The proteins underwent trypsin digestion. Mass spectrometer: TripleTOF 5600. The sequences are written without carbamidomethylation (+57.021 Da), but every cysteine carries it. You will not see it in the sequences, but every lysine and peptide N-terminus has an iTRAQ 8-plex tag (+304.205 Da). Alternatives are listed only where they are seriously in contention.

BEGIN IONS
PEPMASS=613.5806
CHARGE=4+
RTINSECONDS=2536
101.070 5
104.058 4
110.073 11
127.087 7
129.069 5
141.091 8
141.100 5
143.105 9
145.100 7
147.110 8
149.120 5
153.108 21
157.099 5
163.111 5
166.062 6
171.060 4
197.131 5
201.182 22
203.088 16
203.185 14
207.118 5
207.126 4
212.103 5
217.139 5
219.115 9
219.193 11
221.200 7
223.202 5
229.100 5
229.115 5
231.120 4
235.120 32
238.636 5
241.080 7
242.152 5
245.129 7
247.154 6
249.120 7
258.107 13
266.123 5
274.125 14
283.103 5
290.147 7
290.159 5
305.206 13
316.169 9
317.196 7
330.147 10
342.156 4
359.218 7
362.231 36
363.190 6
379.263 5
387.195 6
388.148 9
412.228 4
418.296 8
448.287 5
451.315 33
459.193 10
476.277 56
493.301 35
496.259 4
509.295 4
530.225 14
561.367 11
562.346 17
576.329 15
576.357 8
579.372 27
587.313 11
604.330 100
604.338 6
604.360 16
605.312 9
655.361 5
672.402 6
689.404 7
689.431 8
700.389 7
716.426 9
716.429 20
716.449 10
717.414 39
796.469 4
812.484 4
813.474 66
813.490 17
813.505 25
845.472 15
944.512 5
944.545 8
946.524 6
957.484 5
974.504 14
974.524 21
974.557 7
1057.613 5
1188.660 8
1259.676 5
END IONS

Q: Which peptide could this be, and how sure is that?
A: GNQLQEFAAMLMPHQK
Match probability: 99%

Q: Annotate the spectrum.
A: 101.070 [imm. Q], 110.073 [imm. H], 290.147 [internal FAA], 316.169 [internal AML], 362.231 [b1], 448.287 [a2], 451.315 [y1], 476.277 [b2], 561.367 [y2-H2O], 562.346 [y2-NH3], 579.372 [y2], 587.313 [b3-NH3], 604.338 [b3], 700.389 [b4-NH3], 716.429 [y3], 717.414 [b4], 796.469 [y4-NH3], 813.490 [y4], 845.472 [b5], 944.545 [y5], 946.524 [a6], 957.484 [b6-NH3], 974.524 [b6], 1057.613 [y6], 1188.660 [y7], 1259.676 [y8]